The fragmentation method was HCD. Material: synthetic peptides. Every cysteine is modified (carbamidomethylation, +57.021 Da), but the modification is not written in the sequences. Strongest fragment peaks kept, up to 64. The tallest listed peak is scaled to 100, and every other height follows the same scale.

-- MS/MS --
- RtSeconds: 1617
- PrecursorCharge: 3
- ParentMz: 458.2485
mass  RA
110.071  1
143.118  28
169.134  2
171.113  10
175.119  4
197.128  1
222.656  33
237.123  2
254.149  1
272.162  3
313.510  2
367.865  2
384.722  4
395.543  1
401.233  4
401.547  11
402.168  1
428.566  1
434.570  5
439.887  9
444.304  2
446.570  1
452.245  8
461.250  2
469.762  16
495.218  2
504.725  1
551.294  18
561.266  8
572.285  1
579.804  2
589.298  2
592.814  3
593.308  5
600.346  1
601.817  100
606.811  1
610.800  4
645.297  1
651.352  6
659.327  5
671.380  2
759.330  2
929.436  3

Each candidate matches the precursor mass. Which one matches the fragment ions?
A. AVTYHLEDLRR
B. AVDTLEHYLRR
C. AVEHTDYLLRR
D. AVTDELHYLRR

A fits best. Matched b and y ions per candidate: 12 for A, 7 for B, 7 for C and 9 for D.

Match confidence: almost certain, 99%
Explained peaks:
mz,ion
601.817,y9^2
222.656,y3^2
143.118,a2
551.294,y8^2
469.762,y7^2
401.547,y9^3
171.113,b2
452.245,precursor-H2O^3
651.352,y10^2
593.308,y9-NH3^2
434.570,y10^3
401.233,y6^2
175.119,y1
929.436,b8
592.814,y9-H2O^2
272.162,b3
444.304,y3
461.250,y7-NH3^2
495.218,HLED internal
367.865,y8^3
254.149,b3-H2O
110.071,imm. H
572.285,b5